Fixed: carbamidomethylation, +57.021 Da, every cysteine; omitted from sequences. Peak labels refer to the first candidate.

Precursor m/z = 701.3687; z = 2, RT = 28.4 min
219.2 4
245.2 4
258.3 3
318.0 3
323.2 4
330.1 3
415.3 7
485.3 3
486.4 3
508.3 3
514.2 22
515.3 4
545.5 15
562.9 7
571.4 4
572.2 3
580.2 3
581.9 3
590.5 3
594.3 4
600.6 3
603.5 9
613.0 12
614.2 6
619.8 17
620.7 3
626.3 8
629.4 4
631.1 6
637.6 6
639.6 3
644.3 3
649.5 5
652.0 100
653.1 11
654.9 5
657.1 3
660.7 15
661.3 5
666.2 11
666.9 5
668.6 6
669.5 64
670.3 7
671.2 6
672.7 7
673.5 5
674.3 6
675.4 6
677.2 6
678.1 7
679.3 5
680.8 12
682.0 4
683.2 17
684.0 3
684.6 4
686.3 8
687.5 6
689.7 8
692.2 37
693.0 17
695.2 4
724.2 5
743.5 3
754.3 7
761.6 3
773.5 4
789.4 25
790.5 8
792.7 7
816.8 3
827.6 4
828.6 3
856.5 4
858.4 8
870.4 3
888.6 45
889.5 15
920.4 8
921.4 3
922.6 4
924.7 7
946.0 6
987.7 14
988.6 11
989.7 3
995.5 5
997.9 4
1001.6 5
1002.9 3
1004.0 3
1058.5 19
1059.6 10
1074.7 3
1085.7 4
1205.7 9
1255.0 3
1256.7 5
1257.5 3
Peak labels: y5 545.5; y6 +D 660.7; y7 +E 789.4; y8 +V 888.6; y9 +V 987.7; y10 +A 1058.5; y11 +M[Oxidation] 1205.7; y11^2+ 603.5; y12^2+ +P 652.0; b4 415.3; b5 +V 514.2; b10 1085.7; a5 486.4; prec-H2O^2+ 692.2; b5 13C 515.3; y7 13C 790.5; y8 13C 889.5; y9 13C 988.6; y10 13C 1059.6
First choice: VPM[Oxidation]AVVEDVEVAK
Certainty: 99%
Modified residues: oxidation on M3; Calculated monoisotopic mass: 1400.7221 Da; Error: +0.5 ppm; Matched intensity: 43%; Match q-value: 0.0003; Order not shown by the fragments: V9-E10, V11-K13

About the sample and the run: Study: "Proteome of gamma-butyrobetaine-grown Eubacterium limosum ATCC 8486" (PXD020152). Species of origin: Eubacterium limosum. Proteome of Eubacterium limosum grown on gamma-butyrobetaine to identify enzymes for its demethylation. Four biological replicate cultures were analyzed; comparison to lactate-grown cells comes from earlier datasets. Conditions of this sample: strain: ATCC 8486; genome: CP019962.1; material: cells; treatment: gamma-butyrobetaine as growth substrate; dose: 50 mM; medium: defined anaerobic low salt medium. The enzyme used for digestion was trypsin. The experiment used Orbitrap Fusion as its mass spectrometer. Fragment m/z values are accurate only to about 0.5.